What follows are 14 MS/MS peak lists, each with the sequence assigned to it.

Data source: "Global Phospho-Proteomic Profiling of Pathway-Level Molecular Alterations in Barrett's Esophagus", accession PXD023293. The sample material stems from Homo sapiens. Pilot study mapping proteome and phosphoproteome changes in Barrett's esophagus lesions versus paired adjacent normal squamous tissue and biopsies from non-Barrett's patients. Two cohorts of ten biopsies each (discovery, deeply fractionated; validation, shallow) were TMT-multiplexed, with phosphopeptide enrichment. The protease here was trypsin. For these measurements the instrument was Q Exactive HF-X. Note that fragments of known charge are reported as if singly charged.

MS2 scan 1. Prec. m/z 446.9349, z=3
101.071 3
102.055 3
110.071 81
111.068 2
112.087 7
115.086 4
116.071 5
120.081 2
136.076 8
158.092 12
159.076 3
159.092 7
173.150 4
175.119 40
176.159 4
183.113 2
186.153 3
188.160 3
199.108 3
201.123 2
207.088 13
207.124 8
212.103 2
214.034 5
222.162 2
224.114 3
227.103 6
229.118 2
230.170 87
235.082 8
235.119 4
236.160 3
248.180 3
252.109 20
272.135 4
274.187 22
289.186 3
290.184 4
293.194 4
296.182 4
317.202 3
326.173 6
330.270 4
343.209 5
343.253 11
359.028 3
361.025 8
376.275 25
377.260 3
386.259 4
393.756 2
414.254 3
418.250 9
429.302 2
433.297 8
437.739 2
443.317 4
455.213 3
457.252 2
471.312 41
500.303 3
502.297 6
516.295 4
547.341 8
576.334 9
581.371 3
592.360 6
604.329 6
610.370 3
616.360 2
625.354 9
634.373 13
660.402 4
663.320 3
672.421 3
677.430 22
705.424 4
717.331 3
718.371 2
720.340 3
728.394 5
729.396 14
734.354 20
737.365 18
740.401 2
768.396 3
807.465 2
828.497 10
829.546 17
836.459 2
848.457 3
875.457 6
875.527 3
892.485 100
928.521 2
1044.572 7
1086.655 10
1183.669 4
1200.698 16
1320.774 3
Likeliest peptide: [TMT6plex]-LQPHSNGK[TMT6plex] - very high
PTMs: a TMT 6/10/11-plex tag on the N-terminus and a TMT 6/10/11-plex tag on K8; Molecular formula: C53[13C]8H101N15[15N]2O16; Error: +0.6 ppm; Cleavages seen: 6 of 7; Source protein: Mevalonate kinase (MVK, Q03426); Residues whose order the peaks leave open: P3-H4
Annotation: 101.07: Q immonium | 110.07: H immonium | 230.17: cleaved tag | 343.25: b1 | 376.28: y1 | 433.30: y2 | 443.32: a2 | 471.31: b2 | 547.34: y3 | 616.36: y4-H2O | 634.37: y4 | 677.43: a4 | 705.42: b4

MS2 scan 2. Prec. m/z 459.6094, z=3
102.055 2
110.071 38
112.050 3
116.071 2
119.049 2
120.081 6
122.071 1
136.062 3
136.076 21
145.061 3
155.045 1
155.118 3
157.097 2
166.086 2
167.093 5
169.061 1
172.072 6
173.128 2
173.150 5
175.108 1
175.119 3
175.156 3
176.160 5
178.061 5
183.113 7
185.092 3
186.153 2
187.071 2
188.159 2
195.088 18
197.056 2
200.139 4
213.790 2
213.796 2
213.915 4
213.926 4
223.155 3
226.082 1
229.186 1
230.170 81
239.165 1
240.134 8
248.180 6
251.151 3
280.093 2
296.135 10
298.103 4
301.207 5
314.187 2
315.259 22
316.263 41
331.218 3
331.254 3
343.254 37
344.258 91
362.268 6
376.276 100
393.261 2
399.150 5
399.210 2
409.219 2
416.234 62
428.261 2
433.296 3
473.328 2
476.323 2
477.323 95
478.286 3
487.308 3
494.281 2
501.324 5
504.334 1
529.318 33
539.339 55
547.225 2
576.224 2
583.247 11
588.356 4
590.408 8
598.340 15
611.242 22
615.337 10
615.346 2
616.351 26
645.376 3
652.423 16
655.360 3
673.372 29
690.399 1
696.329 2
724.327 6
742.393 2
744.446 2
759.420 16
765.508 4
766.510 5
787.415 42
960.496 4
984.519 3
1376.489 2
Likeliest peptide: [TMT6plex]-ADISGNITK[TMT6plex] - very high
PTMs: a TMT 6/10/11-plex tag on the N-terminus and a TMT 6/10/11-plex tag on K9; Molecular formula: C54[13C]8H107N13[15N]2O19; Error: -0.9 ppm; Cleavages seen: 8 of 8; Source protein: Glycolipid transfer protein (GLTP, Q9NZD2); Residues whose order the peaks leave open: none
Annotation: 230.17: cleaved tag | 239.17: y2(2+) | 301.21: b1 | 376.28: y1 | 416.23: b2 | 477.32: y2 | 501.32: a3 | 529.32: b3 | 588.36: a4 | 590.41: y3 | 598.34: b4-H2O | 616.35: b4 | 645.38: a5 | 655.36: b5-H2O | 673.37: b5 | 744.45: y5-NH3 | 759.42: a6 | 787.42: b6 | 984.52: b8-NH3

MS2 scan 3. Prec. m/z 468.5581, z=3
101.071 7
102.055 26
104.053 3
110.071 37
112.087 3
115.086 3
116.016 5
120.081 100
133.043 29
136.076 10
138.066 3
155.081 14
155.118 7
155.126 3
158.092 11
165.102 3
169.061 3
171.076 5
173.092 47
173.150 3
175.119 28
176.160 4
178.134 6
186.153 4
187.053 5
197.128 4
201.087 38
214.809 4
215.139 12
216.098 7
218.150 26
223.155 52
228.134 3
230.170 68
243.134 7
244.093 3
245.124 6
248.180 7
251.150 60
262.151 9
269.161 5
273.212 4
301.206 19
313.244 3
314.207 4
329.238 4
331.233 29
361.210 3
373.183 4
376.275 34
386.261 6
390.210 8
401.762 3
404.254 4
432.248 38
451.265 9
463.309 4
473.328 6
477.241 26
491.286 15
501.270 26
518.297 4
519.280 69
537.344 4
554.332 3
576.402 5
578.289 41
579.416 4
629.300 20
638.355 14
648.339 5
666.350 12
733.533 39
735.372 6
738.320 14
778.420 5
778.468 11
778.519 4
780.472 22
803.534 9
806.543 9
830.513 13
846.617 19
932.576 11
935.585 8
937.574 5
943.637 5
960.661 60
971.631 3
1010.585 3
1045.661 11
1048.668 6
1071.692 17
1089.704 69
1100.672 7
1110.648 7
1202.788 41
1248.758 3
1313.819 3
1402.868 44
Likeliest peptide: [TMT6plex]-AMSFC[Carbamidomethyl]TSQSR - very high
PTMs: a TMT 6/10/11-plex tag on the N-terminus and carbamidomethylation on C5; Molecular formula: C54[13C]4H95N16[15N]O19S2; Error: -0.8 ppm; Cleavages seen: 9 of 9; Source protein: Alpha-2-macroglobulin-like protein 1 (A2ML1, A8K2U0); Residues whose order the peaks leave open: none
Annotation: 101.07: Q immonium | 104.05: M immonium | 112.09: R-NH3 immonium | 120.08: F immonium | 133.04: C(cam) immonium | 158.09: y1-NH3 | 175.12: y1 | 230.17: cleaved tag | 245.12: y2-NH3 | 262.15: y2 | 273.21: a1 | 301.21: b1 | 373.18: y3-NH3 | 390.21: y3 | 404.25: a2 | 432.25: b2 | 477.24: y4 | 491.29: a3 | 501.27: b3-H2O | 519.28: b3 | 578.29: y5 | 638.36: a4 | 648.34: b4-H2O | 666.35: b4 | 738.32: y6

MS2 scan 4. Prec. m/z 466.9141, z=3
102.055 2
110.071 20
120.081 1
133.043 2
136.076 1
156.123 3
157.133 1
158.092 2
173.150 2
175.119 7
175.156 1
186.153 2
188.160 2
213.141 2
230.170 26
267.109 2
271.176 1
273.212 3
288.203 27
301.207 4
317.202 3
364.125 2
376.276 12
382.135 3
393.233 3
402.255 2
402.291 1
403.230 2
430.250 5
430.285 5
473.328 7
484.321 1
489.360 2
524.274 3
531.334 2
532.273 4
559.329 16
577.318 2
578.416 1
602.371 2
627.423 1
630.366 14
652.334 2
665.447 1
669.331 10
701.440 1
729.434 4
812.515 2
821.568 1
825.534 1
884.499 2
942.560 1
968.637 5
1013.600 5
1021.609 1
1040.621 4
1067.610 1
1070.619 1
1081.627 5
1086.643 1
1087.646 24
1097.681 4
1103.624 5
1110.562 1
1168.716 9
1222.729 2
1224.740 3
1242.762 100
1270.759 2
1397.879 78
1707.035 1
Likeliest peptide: [TMT6plex]-YMQNC[Carbamidomethyl]PK[TMT6plex] - high
PTMs: a TMT 6/10/11-plex tag on the N-terminus, carbamidomethylation on C5 and a TMT 6/10/11-plex tag on K7; Molecular formula: C55[13C]8H101N13[15N]2O16S2; Error: +0.2 ppm; Cleavages seen: 5 of 6; Source protein: Mucin-5B (MUC5B, Q9HC84); Residues whose order the peaks leave open: N4-C5
Annotation: 133.04: C(cam) immonium | 136.08: Y immonium | 230.17: cleaved tag | 376.28: y1 | 393.23: b1 | 473.33: y2 | 524.27: b2 | 652.33: b3

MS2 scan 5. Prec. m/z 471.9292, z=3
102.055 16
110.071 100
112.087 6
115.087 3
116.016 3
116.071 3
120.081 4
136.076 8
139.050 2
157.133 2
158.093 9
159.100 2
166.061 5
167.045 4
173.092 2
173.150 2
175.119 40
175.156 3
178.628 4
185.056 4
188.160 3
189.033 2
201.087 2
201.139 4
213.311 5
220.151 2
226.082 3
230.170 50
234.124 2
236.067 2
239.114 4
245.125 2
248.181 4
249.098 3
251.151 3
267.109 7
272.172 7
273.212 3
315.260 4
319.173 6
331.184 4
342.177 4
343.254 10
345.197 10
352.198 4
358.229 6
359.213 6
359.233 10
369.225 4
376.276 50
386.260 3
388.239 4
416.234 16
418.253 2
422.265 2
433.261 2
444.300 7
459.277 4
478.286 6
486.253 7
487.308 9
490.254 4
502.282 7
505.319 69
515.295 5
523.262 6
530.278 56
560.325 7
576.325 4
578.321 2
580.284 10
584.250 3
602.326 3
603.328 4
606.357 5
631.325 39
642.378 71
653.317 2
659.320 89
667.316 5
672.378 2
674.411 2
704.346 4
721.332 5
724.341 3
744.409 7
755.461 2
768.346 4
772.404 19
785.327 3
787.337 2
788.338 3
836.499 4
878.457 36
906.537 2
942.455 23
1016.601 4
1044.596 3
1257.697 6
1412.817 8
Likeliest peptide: [TMT6plex]-DANEIHEK[TMT6plex] - very high
PTMs: a TMT 6/10/11-plex tag on the N-terminus and a TMT 6/10/11-plex tag on K8; Molecular formula: C55[13C]8H102N14[15N]2O20; Error: -0.5 ppm; Cleavages seen: 7 of 7; Source protein: Chloride intracellular channel protein 6 (CLIC6, Q96NY7); Residues whose order the peaks leave open: none
Annotation: 102.06: E immonium | 110.07: H immonium | 230.17: cleaved tag | 239.11: int(HE-CO) | 249.10: int(HE-H2O) | 251.15: int(IH) | 267.11: int(HE) | 345.20: b1 | 369.23: y4-H2O(2+) | 376.28: y1 | 388.24: a2 | 416.23: b2 | 487.31: y2-H2O | 502.28: a3 | 505.32: y2 | 530.28: b3 | 631.33: a4 | 642.38: y3 | 659.32: b4 | 744.41: a5 | 755.46: y4 | 772.40: b5

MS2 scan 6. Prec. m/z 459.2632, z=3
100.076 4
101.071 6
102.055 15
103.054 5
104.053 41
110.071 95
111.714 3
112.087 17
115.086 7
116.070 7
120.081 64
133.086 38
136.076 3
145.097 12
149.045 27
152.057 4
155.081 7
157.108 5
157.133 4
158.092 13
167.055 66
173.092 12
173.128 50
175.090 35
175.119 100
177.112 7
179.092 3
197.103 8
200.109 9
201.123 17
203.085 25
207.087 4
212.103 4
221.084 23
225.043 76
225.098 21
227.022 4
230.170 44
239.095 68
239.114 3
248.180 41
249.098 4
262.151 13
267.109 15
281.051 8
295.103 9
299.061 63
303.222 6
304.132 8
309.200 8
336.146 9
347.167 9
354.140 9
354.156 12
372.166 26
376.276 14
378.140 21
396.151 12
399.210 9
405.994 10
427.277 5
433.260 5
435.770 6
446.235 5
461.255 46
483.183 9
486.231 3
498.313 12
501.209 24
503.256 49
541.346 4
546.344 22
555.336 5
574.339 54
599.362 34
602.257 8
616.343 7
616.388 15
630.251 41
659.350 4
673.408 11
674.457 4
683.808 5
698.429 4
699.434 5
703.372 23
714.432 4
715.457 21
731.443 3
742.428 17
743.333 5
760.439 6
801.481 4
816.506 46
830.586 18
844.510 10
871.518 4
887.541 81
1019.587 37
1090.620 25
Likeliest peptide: [TMT6plex]-SSGIVSLGVGDR - very high
PTMs: a TMT 6/10/11-plex tag on the N-terminus; Molecular formula: C55[13C]4H103N16[15N]O20; Error: +0.6 ppm; Cleavages seen: 8 of 11; Source protein: Collagen alpha-3(VI) chain (COL6A3, P12111); Residues whose order the peaks leave open: S1-G3, G10-D11
Annotation: 112.09: R-NH3 immonium | 157.11: y1-H2O | 158.09: y1-NH3 | 175.12: y1 | 230.17: cleaved tag | 347.17: y3 | 433.26: a3 | 446.24: y4 | 461.26: b3 | 486.23: y5-NH3 | 503.26: y5 | 546.34: a4 | 574.34: b4 | 616.34: y6 | 673.41: b5 | 703.37: y7 | 742.43: b6-H2O | 760.44: b6

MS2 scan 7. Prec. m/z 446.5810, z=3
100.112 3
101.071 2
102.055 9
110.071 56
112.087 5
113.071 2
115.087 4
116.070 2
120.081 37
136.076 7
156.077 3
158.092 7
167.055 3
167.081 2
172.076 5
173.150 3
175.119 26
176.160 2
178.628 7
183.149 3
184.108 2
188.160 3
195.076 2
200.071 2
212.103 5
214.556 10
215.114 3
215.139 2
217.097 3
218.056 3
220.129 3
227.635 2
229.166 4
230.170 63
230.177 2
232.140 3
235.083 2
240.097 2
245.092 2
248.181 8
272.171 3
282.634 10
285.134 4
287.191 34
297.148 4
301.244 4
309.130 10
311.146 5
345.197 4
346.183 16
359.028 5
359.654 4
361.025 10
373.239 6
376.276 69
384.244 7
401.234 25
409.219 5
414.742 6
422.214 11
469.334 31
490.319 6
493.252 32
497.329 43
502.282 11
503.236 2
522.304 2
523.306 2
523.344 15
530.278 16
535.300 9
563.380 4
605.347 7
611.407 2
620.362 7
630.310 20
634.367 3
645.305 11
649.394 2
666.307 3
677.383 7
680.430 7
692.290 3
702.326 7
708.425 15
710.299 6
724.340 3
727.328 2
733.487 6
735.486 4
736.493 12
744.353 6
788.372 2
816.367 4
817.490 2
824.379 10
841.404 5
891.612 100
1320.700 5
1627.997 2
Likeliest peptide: [TMT6plex]-GPLPNHFNGR - very high
PTMs: a TMT 6/10/11-plex tag on the N-terminus; Molecular formula: C57[13C]4H93N18[15N]O15; Error: +0.6 ppm; Cleavages seen: 9 of 9; Source protein: Beta/gamma crystallin domain-containing protein 1 (CRYBG1, Q9Y4K1); Residues whose order the peaks leave open: none
Annotation: 110.07: H immonium | 112.09: R-NH3 immonium | 120.08: F immonium | 158.09: y1-NH3 | 175.12: y1 | 215.11: y2-NH3 | 230.17: cleaved tag | 232.14: y2 | 287.19: b1 | 346.18: y3 | 384.24: b2 | 469.33: a3 | 493.25: y4 | 497.33: b3 | 630.31: y5 | 680.43: a5 | 708.43: b5 | 727.33: y6-NH3 | 744.35: y6 | 824.38: y7-NH3 | 841.40: y7

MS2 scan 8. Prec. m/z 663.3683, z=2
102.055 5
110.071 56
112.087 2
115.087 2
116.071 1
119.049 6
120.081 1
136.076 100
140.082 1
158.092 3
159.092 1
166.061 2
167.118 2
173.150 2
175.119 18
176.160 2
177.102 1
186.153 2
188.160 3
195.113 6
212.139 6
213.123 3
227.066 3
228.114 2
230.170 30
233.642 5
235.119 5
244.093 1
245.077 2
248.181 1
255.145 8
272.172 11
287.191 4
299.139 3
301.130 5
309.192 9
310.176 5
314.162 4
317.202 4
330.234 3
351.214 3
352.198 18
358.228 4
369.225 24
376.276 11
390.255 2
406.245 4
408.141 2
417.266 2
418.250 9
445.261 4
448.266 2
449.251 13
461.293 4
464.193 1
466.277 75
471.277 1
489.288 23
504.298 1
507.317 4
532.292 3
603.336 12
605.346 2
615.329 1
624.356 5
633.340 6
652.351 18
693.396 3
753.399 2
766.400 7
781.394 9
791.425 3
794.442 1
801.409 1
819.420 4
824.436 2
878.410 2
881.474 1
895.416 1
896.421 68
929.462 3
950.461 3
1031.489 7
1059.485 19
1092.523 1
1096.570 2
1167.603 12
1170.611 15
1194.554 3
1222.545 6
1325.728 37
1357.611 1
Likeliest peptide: [TMT6plex]-GASSTWMK[TMT6plex] - high
PTMs: a TMT 6/10/11-plex tag on the N-terminus and a TMT 6/10/11-plex tag on K8; Molecular formula: C53[13C]8H98N12[15N]2O16S; Error: +0.4 ppm; Cleavages seen: 7 of 7; Source protein: CCAAT/enhancer-binding protein zeta (CEBPZ, Q03701); Residues whose order the peaks leave open: none
Annotation: 159.09: W immonium | 230.17: cleaved tag | 287.19: b1 | 330.23: a2 | 358.23: b2 | 376.28: y1 | 417.27: a3 | 445.26: b3 | 504.30: a4 | 507.32: y2 | 532.29: b4 | 605.35: a5 | 615.33: b5-H2O | 633.34: b5 | 693.40: y3 | 791.43: a6 | 794.44: y4 | 801.41: b6-H2O | 819.42: b6 | 881.47: y5 | 950.46: b7 | 1325.73: parent

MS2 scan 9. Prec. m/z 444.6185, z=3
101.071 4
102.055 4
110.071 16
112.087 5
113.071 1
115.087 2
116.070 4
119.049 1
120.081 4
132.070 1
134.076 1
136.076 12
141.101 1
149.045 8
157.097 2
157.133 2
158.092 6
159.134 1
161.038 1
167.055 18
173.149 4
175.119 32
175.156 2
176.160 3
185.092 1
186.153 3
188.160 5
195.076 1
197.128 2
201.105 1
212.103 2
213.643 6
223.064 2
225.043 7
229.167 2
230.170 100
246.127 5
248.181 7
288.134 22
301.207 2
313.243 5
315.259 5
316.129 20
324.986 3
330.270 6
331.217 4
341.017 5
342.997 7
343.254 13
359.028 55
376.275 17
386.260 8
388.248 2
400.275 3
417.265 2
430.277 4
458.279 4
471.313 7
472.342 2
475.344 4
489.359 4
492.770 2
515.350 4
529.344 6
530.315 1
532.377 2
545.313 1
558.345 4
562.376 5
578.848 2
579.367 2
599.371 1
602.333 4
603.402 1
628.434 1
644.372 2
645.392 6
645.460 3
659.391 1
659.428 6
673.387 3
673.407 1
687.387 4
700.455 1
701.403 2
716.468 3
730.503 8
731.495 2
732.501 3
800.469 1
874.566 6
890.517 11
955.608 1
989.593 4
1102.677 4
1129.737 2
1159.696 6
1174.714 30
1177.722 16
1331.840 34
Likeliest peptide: [TMT6plex]-LDSGVVK[TMT6plex]R - high
PTMs: a TMT 6/10/11-plex tag on the N-terminus and a TMT 6/10/11-plex tag on K7; Molecular formula: C53[13C]8H108N14[15N]2O16; Error: -0.1 ppm; Cleavages seen: 7 of 7; Residues whose order the peaks leave open: none
Annotation: 112.09: R-NH3 immonium | 158.09: y1-NH3 | 175.12: y1 | 230.17: cleaved tag | 315.26: a1 | 343.25: b1 | 458.28: b2 | 515.35: y2-NH3 | 532.38: y2 | 545.31: b3 | 579.37: b7(2+) | 602.33: b4 | 673.41: a5 | 701.40: b5 | 800.47: b6 | 874.57: y6 | 989.59: y7 | 1331.84: parent

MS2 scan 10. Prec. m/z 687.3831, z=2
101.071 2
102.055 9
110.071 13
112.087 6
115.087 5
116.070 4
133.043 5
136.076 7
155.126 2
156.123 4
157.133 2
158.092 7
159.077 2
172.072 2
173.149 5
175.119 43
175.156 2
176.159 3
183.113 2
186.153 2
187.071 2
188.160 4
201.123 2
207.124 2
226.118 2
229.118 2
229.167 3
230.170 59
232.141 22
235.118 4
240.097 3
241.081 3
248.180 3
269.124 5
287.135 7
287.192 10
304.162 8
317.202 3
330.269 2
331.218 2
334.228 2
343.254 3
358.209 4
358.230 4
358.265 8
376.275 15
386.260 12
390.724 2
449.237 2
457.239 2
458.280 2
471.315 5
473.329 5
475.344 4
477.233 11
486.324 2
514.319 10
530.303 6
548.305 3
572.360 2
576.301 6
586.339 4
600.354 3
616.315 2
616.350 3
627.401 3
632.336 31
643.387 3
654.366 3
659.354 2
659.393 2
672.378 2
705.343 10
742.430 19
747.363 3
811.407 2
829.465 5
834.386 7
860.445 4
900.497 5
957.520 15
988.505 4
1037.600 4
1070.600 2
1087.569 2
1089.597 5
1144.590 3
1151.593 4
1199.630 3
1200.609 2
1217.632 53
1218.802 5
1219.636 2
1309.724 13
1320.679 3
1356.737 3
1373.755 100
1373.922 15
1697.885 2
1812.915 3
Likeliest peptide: [TMT6plex]-GVQLDSAGLER - very high
PTMs: a TMT 6/10/11-plex tag on the N-terminus; Molecular formula: C55[13C]4H101N16[15N]O20; Error: +0.2 ppm; Cleavages seen: 10 of 10; Source protein: Alanine--tRNA ligase, mitochondrial (AARS2, Q5JTZ9); Residues whose order the peaks leave open: none
Annotation: 101.07: Q immonium | 102.06: E immonium | 112.09: R-NH3 immonium | 158.09: y1-NH3 | 175.12: y1 | 230.17: cleaved tag | 287.14: y2-NH3 | 287.19: b1 | 304.16: y2 | 358.27: a2 | 386.26: b2 | 457.24: y4-NH3 | 486.32: a3 | 514.32: b3 | 627.40: b4 | 632.34: y6 | 742.43: b5 | 747.36: y7 | 829.47: b6 | 860.45: y8 | 900.50: b7 | 957.52: b8 | 988.51: y9 | 1070.60: b9 | 1087.57: y10 | 1373.76: parent

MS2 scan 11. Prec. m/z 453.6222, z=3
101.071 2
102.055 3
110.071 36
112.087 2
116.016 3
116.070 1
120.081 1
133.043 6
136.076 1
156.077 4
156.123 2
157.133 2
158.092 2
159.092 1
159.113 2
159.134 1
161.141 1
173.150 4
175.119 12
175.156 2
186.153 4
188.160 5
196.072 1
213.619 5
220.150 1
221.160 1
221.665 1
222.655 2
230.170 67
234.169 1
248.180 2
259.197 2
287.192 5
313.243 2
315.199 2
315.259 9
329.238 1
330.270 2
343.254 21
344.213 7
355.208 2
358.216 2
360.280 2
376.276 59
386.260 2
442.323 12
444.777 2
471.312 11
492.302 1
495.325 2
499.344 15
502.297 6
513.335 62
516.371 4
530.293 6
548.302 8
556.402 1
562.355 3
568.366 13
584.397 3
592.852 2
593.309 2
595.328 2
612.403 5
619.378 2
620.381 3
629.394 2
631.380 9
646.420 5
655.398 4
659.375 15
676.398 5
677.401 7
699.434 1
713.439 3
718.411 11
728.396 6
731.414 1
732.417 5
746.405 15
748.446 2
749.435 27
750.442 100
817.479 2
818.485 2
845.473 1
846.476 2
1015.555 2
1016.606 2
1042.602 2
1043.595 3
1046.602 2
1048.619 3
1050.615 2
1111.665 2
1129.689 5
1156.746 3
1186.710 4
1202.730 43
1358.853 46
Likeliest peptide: [TMT6plex]-LQLENK[TMT6plex]R - high
PTMs: a TMT 6/10/11-plex tag on the N-terminus and a TMT 6/10/11-plex tag on K6; Molecular formula: C54[13C]8H109N15[15N]2O16; Error: +0.0 ppm; Cleavages seen: 5 of 6; Source protein: Protein Hook homolog 2 (HOOK2, Q96ED9); Residues whose order the peaks leave open: N5-K6
Annotation: 101.07: Q immonium | 102.06: E immonium | 112.09: R-NH3 immonium | 158.09: y1-NH3 | 175.12: y1 | 230.17: cleaved tag | 315.20: y3-NH3(2+) | 315.26: a1 | 343.25: b1 | 444.78: y5(2+) | 471.31: b2 | 556.40: a3 | 584.40: b3 | 629.39: y3-NH3 | 646.42: y3 | 713.44: b4 | 1016.61: y6 | 1358.85: parent

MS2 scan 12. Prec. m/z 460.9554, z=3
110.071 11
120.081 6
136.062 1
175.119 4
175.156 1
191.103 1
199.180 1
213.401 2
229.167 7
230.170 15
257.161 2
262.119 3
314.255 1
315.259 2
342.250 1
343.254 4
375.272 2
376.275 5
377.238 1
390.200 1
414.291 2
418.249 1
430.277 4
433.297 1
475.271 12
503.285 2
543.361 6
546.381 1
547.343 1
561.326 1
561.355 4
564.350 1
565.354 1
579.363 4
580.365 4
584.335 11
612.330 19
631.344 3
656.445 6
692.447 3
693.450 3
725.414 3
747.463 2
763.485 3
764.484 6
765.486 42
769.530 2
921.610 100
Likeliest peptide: [TMT6plex]-TSGHLLLGVVR - very high
PTMs: a TMT 6/10/11-plex tag on the N-terminus; Molecular formula: C59[13C]4H110N17[15N]O16; Error: -0.6 ppm; Cleavages seen: 7 of 10; Residues whose order the peaks leave open: T1-S2, G8-V10
Annotation: 110.07: H immonium | 175.12: y1 | 230.17: cleaved tag | 257.16: y2-NH3 | 418.25: b2 | 430.28: y4 | 475.27: b3 | 543.36: y5 | 584.34: a4 | 612.33: b4 | 656.45: y6 | 725.41: b5 | 769.53: y7

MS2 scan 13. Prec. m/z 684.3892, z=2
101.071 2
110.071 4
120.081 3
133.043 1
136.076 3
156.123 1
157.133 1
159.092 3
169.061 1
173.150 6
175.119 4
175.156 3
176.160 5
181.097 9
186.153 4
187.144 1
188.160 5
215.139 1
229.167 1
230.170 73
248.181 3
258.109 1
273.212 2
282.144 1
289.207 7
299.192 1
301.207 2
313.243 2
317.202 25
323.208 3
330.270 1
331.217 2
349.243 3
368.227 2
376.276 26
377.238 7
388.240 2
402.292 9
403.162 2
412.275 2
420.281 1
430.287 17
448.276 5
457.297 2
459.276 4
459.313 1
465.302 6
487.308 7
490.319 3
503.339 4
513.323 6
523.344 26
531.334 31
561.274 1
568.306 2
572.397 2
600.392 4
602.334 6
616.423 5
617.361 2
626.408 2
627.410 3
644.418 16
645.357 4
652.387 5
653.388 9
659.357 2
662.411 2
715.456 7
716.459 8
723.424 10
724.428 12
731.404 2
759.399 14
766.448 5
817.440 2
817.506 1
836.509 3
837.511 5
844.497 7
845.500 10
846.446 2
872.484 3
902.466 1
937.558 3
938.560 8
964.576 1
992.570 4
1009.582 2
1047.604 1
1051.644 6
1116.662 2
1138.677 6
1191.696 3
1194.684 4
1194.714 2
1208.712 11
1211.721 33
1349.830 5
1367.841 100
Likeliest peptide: [TMT6plex]-ASVDGWFK[TMT6plex] - high
PTMs: a TMT 6/10/11-plex tag on the N-terminus and a TMT 6/10/11-plex tag on K8; Molecular formula: C59[13C]8H100N12[15N]2O16; Error: -0.9 ppm; Cleavages seen: 7 of 7; Source protein: Protein kinase C beta type (PRKCB, P05771); Residues whose order the peaks leave open: none
Annotation: 120.08: F immonium | 159.09: W immonium | 230.17: cleaved tag | 273.21: a1 | 301.21: b1 | 376.28: y1 | 388.24: b2 | 459.31: a3 | 487.31: b3 | 523.34: y2 | 602.33: b4 | 659.36: b5 | 766.45: y4

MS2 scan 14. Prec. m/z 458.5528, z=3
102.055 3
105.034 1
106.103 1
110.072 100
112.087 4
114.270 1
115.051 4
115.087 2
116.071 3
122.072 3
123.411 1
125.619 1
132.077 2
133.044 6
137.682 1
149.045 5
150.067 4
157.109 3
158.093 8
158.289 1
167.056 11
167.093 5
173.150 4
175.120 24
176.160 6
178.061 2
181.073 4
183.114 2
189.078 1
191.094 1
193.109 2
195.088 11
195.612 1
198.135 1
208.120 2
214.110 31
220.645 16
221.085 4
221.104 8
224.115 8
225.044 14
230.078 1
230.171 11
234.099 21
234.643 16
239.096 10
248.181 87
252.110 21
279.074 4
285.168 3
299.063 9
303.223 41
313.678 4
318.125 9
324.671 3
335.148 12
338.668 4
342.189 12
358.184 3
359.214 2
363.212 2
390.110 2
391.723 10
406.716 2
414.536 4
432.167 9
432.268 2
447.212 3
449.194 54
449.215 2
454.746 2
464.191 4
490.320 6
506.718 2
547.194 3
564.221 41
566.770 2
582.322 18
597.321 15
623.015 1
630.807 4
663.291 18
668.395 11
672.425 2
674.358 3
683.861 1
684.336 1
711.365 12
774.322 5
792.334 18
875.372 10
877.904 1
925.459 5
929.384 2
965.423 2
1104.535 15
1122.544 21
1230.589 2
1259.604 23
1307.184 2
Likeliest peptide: [TMT6plex]-GGHTEVDNC[Carbamidomethyl]R - very high
PTMs: a TMT 6/10/11-plex tag on the N-terminus and carbamidomethylation on C9; Molecular formula: C51[13C]4H89N18[15N]O20S; Error: +0.7 ppm; Cleavages seen: 6 of 9; Residues whose order the peaks leave open: G1-T4
Annotation: 102.06: E immonium | 110.07: H immonium | 112.09: R-NH3 immonium | 133.04: C(cam) immonium | 157.11: y1-H2O | 158.09: y1-NH3 | 175.12: y1 | 230.17: cleaved tag | 318.13: y2-NH3 | 335.15: y2 | 390.11: int(DNC[Carbamidomethyl]) | 432.17: y3-NH3 | 449.19: y3 | 506.72: y8-H2O(2+) | 547.19: y4-NH3 | 564.22: y4 | 582.32: b4 | 663.29: y5 | 711.37: b5 | 774.32: y6-H2O | 792.33: y6 | 875.37: y7-H2O | 925.46: b7